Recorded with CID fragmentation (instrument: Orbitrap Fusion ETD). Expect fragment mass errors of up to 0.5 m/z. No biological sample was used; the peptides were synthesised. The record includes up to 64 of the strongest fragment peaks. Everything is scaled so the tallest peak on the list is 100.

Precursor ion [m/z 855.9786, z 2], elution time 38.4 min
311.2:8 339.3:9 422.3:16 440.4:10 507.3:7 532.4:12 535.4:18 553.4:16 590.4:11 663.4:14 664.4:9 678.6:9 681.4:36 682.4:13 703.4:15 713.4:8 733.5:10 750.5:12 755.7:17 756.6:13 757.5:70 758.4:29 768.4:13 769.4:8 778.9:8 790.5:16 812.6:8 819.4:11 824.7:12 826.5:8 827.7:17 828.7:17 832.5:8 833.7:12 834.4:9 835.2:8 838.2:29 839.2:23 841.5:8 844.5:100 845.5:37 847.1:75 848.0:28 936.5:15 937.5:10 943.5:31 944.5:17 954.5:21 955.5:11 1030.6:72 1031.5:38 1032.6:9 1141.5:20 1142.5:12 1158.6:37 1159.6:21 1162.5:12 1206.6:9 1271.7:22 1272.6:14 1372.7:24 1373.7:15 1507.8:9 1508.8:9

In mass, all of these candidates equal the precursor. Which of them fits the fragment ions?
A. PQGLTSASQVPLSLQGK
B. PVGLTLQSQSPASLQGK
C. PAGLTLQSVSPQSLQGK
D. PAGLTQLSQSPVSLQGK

C: PAGLTLQSVSPQSLQGK. Matching the b and y ions to the spectrum gives 3 for A, 3 for B, 16 for C and 10 for D.

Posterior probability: 90%
Identified fragments:
* 311.2 = a4
* 339.3 = b4
* 422.3 = b5-H2O
* 440.4 = b5
* 532.4 = y5
* 535.4 = b6-H2O
* 553.4 = b6
* 663.4 = b7-H2O
* 681.4 = b7
* 682.4 = b7 isotope
* 750.5 = b8-H2O
* 757.5 = y7
* 758.4 = y7 isotope
* 768.4 = b8
* 769.4 = b8 isotope
* 844.5 = y8
* 845.5 = y8 isotope
* 847.1 = precursor-H2O 2+
* 936.5 = b10-H2O
* 943.5 = y9
* 944.5 = y9 isotope
* 954.5 = b10
* 955.5 = b10 isotope
* 1030.6 = y10
* 1031.5 = y10 isotope
* 1141.5 = y11-NH3
* 1142.5 = y11-NH3 isotope
* 1158.6 = y11
* 1159.6 = y11 isotope
* 1162.5 = b12-NH3
* 1271.7 = y12
* 1272.6 = y12 isotope
* 1372.7 = y13
* 1373.7 = y13 isotope
* 1507.8 = b15
* 1508.8 = b15 isotope